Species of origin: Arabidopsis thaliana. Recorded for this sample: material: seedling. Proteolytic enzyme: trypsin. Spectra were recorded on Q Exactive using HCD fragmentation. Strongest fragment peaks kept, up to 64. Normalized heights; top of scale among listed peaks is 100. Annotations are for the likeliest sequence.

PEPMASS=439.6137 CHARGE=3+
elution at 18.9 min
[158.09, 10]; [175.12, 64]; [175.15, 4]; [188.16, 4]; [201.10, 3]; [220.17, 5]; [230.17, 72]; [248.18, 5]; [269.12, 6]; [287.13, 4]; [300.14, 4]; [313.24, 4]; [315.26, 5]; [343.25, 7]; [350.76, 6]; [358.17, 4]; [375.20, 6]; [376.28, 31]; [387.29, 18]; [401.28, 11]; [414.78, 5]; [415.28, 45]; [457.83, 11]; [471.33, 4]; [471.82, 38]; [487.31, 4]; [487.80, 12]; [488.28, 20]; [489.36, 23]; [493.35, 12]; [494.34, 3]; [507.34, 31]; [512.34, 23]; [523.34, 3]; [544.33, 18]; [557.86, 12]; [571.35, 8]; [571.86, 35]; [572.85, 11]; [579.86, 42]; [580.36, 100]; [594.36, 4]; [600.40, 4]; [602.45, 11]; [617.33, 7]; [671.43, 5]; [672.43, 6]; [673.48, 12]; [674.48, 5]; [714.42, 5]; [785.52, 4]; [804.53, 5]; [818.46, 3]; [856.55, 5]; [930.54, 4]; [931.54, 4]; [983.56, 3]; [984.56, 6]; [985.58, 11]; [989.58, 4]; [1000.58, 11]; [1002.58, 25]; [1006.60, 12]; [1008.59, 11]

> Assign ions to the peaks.
y_1-NH3: 158.09
y_1: 175.12
cleaved tag: 230.17
y_2-NH3: 287.13
a_1: 315.26
b_1: 343.25
b_2^2: 350.76
y_3-NH3: 358.17
y_3: 375.20
b_3^2: 415.28
b_4^2: 471.82
y_6^2: 487.80
y_4: 488.28
b_5^2: 507.34
y_5: 617.33
int K(tmt)ELA: 671.43

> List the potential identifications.
(tmt)-LK(tmt)ELAER
Estimated confidence: 95%

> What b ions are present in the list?
b1, b2, b3, b4 and b5.

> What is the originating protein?
Delta-1-pyrroline-5-carboxylate dehydrogenase 12A1, mitochondrial (ALDH12A1, Q8VZC3), residues 357 to 363; number of other genes with the same peptide: 7.

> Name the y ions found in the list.
y1, y3, y4, y5 and y6.